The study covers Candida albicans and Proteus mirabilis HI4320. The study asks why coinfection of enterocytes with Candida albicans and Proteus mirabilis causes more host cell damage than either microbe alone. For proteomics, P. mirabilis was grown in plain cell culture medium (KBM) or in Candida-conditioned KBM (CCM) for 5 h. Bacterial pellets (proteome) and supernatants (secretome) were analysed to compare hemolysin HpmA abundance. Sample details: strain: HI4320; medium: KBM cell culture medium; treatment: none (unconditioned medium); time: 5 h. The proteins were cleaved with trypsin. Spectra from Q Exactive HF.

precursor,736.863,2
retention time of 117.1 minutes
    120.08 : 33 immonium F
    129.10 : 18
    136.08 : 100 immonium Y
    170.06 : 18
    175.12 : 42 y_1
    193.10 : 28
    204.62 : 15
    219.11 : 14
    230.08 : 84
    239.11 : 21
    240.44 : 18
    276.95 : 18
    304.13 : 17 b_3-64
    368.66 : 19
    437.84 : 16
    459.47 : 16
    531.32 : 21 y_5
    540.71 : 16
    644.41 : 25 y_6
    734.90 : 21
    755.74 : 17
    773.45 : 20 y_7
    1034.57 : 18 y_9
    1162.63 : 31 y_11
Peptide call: YM(ox)GANFELSLVGR [0.99]
Modifications: oxidation on M2
From protein: Type VI secretion system contractile sheath large subunit (PMI0748, B4ET60)
Taxon: Proteus mirabilis